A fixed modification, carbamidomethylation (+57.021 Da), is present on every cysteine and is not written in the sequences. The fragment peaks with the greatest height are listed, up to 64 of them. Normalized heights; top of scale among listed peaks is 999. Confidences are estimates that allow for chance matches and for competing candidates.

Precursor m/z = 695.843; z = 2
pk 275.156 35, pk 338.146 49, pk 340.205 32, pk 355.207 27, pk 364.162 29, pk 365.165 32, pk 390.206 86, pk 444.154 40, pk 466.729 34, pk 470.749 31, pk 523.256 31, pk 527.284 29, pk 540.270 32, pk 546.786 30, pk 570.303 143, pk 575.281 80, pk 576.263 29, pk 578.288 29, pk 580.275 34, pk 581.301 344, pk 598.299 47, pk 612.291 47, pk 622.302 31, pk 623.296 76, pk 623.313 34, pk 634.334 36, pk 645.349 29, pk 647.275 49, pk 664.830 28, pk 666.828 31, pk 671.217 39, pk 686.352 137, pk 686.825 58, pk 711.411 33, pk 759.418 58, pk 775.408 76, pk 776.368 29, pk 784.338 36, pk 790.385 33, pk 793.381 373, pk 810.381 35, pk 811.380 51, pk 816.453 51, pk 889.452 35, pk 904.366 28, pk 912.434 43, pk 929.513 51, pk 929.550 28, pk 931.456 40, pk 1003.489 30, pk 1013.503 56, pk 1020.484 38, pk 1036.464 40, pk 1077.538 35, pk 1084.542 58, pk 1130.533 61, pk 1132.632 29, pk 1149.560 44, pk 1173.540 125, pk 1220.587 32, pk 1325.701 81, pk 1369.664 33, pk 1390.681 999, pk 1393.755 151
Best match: FIEAHPDPEHAK
Confidence: high, 99%
Alternatives: none found
Chemical formula: C63H91N17O19
Intensity explained: 55%
Cleavages seen: 7 of 11
Neutral mass: 1389.671 Da
Explained peaks: 1390.681: precursor, 793.381: y7, 581.301: y5, 570.303: a5, 1173.540: b10, 390.206: b3, 1130.533: y10, 686.825: precursor-H2O^2+, 338.146: int(EAH), 647.275: int(PDPEHA), 598.299: b5, 912.434: y8-H2O, 1036.464: b9, 810.381: b7, 622.302: y11^2+, 364.162: int(PEH), 776.368: y7-NH3, 355.207: y3

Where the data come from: Species in the dataset: Saccharomyces cerevisiae and Escherichia coli str. K-12 substr. W3110. Conditions of this sample: extract: newly synthesised protein eluate (amino acid-blocked streptavidin beads). Digestion of the proteins employed trypsin. Measurements were performed with Bruker Daltonics timsTOF series as the instrument.